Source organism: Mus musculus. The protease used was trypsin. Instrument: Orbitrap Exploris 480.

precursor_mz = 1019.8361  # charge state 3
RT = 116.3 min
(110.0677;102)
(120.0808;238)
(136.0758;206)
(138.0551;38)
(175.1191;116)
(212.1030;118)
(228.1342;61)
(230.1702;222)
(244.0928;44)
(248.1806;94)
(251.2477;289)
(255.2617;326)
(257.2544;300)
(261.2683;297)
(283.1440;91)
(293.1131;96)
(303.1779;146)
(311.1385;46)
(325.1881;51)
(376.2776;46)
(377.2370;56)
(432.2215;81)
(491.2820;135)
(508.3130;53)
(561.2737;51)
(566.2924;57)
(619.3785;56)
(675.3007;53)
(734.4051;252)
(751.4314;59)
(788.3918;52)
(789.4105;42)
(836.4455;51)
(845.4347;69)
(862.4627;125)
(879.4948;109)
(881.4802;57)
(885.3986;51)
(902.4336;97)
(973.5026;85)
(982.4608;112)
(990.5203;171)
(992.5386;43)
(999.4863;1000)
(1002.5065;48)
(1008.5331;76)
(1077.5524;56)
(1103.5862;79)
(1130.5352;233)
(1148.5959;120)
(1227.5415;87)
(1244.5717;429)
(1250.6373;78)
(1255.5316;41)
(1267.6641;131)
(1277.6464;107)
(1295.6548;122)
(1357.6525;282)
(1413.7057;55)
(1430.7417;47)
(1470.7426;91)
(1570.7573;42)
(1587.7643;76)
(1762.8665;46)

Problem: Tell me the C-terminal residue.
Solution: The residue is arginine (R).

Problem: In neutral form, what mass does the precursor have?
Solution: 3056.486 Da [(m/z − 1.00728) × 3].

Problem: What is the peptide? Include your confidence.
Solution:
1. FNK(tmt)DQQSAFYEILNMPNLNEEQR | 99%

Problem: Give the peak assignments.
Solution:
120.0808  Imm-F
136.0758  Imm-Y
175.1191  y1
212.1030  internal PN
228.1342  internal LN
230.1702  cleaved tag
244.0928  internal DQ
283.1440  internal FY-CO
293.1131  internal YE
303.1779  y2
311.1385  internal FY
325.1881  internal PNL
432.2215  y3
566.2924  b8-NH3 2+
619.3785  b3
675.3007  y5
734.4051  b4
788.3918  y6
845.4347  b5-NH3
862.4627  b5
885.3986  y7-NH3
902.4336  y7
973.5026  b6-NH3
982.4608  y8-NH3
990.5203  b6
999.4863  y8
1077.5524  b7
1130.5352  y9
1148.5959  b8
1227.5415  y10-NH3
1244.5717  y10
1267.6641  a9
1277.6464  b9-H2O
1295.6548  b9
1357.6525  y11
1470.7426  y12
1587.7643  b11

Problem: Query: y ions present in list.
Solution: y1, y2, y3, y5, y6, y7, y8, y9, y10, y11 and y12.

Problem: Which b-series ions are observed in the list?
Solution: b3, b4, b5, b6, b7, b8, b9 and b11.

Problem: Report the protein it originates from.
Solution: Immunoglobulin G-binding protein A (spa, P38507, Staphylococcus aureus), residues 100 to 122.